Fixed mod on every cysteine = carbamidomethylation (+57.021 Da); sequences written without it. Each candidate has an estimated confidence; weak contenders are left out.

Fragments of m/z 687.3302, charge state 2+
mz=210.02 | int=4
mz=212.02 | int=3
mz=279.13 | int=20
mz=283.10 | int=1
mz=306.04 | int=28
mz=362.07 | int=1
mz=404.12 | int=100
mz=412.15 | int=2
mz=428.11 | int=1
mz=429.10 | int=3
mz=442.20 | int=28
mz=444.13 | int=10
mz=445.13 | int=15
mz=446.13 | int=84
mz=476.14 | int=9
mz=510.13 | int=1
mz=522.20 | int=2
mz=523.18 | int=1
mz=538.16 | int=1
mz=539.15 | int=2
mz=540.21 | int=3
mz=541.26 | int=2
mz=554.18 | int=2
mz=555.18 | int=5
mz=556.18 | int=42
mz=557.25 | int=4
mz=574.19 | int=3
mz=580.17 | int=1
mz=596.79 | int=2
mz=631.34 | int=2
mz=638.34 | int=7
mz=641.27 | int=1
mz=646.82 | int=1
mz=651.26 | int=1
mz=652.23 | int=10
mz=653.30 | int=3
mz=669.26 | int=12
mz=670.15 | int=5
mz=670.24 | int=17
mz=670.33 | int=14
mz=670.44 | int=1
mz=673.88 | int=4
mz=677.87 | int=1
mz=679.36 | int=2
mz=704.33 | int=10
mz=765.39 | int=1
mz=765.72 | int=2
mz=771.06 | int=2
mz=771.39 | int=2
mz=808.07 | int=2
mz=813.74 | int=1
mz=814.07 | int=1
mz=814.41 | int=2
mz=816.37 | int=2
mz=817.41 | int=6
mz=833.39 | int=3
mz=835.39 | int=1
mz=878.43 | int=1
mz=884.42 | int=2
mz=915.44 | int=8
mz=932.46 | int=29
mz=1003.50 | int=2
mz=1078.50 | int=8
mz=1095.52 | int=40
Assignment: NQGAWLYVYPY
Estimated confidence: secure, 99%
PTMs: none | Molecular formula: C68H88N14O17 | Precursor mass error: +0.5 ppm | Cleavages seen: 6 of 10 | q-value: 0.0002 | Precursor neutral mass: 1372.646 Da
Labelled peaks: 279.13 y2; 442.20 y3; 541.26 y4; 704.33 y5; 817.41 y6; 1003.50 y7; 557.25 b5; 670.33 b6; 833.39 b7; 932.46 b8; 1095.52 b9; 283.10 b3-NH3; 653.30 b6-NH3; 816.37 b7-NH3; 915.44 b8-NH3; 1078.50 b9-NH3

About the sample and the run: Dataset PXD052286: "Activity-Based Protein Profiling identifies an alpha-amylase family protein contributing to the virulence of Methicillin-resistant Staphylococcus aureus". The sample was taken from Staphylococcus aureus. Conditions of this sample: strain: USA300 JE2; material: cells; medium: tryptic soy agar with 100 mM MgCl2; time: 24 h growth; extract: streptavidin enrichment of probe-labelled proteins. Proteolysis was carried out with trypsin. Measured on LTQ Orbitrap (CID).